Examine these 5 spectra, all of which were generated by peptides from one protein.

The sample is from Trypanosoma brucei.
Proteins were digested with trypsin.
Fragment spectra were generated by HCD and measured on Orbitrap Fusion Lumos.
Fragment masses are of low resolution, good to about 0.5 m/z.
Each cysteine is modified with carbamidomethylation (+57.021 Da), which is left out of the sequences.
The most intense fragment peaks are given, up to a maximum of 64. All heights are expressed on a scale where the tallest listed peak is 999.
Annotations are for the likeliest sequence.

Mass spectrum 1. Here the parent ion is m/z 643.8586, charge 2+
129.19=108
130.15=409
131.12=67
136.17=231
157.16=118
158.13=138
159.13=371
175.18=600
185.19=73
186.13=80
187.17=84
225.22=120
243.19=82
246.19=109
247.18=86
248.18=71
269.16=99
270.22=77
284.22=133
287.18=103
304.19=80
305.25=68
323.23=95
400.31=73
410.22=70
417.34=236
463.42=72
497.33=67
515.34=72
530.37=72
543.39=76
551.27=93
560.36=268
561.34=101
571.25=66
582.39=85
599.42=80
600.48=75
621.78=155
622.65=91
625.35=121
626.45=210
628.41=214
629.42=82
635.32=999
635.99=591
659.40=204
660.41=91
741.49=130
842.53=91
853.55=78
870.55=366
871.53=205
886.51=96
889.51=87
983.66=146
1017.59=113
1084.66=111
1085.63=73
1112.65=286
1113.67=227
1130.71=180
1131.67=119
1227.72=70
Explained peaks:
175.18 → y1
304.19 → y2
417.34 → y3
659.40 → y5
889.51 → y7
1017.59 → y8
1130.71 → y9
270.22 → b2
628.41 → b5
741.49 → b6
870.55 → b7
983.66 → b8
1112.65 → b9
157.16 → y1-H2O
158.13 → y1-NH3
287.18 → y2-NH3
400.31 → y3-NH3
853.55 → b7-NH3
129.19 → a1
842.53 → a7
1084.66 → a9
635.32 → precursor-H2O 2+
629.42 → b5 isotope
660.41 → y5 isotope
1131.67 → y9 isotope
Matches:
1. RLQTELELER [99%]

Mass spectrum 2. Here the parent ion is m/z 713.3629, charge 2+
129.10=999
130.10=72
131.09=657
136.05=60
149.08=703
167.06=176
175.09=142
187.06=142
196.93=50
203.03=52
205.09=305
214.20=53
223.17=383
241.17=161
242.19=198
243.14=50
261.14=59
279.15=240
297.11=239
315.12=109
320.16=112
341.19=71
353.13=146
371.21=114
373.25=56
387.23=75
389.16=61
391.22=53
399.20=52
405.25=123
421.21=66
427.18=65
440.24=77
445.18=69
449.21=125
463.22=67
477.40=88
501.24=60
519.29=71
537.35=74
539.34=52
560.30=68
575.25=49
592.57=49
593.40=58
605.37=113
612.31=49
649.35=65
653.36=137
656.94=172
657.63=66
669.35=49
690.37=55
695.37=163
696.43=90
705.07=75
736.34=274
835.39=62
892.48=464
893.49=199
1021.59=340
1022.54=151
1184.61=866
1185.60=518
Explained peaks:
175.09 → y1
477.40 → y4
605.37 → y5
736.34 → y6
835.39 → y7
892.48 → y8
1021.59 → y9
1184.61 → y10
656.94 → y11 2+
242.19 → b2
405.25 → b3
690.37 → b6
373.25 → y3-NH3
387.23 → b3-H2O
214.20 → a2
136.05 → imm Y
893.49 → y8 isotope
1022.54 → y9 isotope
1185.60 → y10 isotope
Matches:
1. LKYEGVMQSQSR [99%]

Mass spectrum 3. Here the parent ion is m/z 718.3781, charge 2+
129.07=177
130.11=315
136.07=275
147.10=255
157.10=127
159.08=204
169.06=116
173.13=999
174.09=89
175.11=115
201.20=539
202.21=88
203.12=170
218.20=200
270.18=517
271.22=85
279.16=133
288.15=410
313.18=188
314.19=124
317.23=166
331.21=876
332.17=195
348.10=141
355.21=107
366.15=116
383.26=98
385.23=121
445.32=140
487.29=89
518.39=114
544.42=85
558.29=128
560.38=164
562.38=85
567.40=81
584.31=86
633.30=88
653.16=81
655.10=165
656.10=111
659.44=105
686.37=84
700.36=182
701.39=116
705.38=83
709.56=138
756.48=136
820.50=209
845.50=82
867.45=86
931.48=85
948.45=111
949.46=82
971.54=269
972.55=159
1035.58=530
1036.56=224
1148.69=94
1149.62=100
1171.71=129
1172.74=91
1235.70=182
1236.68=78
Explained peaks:
147.10 → y1
218.20 → y2
317.23 → y3
445.32 → y4
558.29 → y5
705.38 → y6
820.50 → y7
948.45 → y8
1035.58 → y9
518.39 → y9 2+
1148.69 → y10
1235.70 → y11
201.20 → b2
288.15 → b3
129.07 → y1-H2O
130.11 → y1-NH3
931.48 → y8-NH3
270.18 → b3-H2O
383.26 → b4-H2O
173.13 → a2
709.56 → precursor-H2O 2+
949.46 → y8 isotope
1036.56 → y9 isotope
1236.68 → y11 isotope
Matches:
1. SLSLSQDM(ox)LQVAK [99%]

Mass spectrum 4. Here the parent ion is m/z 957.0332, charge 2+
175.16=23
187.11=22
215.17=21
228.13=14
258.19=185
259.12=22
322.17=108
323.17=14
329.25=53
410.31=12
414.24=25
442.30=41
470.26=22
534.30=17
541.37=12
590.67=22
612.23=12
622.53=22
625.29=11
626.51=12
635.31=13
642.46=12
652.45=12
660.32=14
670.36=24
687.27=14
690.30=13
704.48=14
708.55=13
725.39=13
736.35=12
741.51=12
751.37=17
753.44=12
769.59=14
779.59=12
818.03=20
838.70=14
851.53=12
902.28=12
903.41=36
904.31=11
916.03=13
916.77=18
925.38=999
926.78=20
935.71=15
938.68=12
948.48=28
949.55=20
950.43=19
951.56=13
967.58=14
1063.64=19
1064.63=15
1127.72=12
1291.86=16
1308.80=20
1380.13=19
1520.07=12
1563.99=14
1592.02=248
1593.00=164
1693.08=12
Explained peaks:
175.16 → y1
322.17 → y2
534.30 → y4
622.53 → y10 2+
215.17 → b2
329.25 → b3
442.30 → b4
670.36 → b6
1592.02 → b14
187.11 → a2
414.24 → a4
1593.00 → b14 isotope
Matches:
1. TLNLVEVLELVRPDM(ox)R [99%]

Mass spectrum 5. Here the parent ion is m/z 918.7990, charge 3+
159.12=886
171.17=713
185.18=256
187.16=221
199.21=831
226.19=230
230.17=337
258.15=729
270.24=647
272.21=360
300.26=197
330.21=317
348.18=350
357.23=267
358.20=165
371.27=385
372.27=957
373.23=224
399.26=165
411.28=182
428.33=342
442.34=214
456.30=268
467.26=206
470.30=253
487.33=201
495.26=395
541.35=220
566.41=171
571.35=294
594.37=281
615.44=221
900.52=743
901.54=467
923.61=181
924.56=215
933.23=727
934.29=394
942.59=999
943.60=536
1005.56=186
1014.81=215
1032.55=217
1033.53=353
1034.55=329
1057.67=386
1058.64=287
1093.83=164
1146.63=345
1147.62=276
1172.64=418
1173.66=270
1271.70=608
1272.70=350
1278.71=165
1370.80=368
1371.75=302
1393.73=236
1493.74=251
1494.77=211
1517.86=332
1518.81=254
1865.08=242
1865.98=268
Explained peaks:
372.27 → y3
487.33 → y4
615.44 → y5
942.59 → y8
1057.67 → y9
1172.64 → y10
1271.70 → y11
1370.80 → y12
1517.86 → y13
1865.08 → y16
933.23 → y16 2+
1014.81 → y17 2+
1093.83 → y19 2+
1278.71 → y22 2+
199.21 → b2
270.24 → b3
456.30 → b4
470.30 → y4-NH3
171.17 → a2
428.33 → a4
541.35 → a5
159.12 → imm W
373.23 → y3 isotope
943.60 → y8 isotope
1058.64 → y9 isotope
1173.66 → y10 isotope
1272.70 → y11 isotope
1371.75 → y12 isotope
1518.81 → y13 isotope
1865.98 → y16 isotope
Matches:
1. VVAWLASYPSYFVVDDPTEKDPQK [99%]

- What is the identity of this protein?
  Uncharacterized protein (Tb06.28P18.1040, Q585M2).

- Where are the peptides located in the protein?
  SLSLSQDMLQVAK (333-345), TLNLVEVLELVRPDMR (420-435), VVAWLASYPSYFVVDDPTEKDPQK (442-465), RLQTELELER (540-549), LKYEGVMQSQSR (585-596).

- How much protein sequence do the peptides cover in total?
  12% (75 of 602 residues).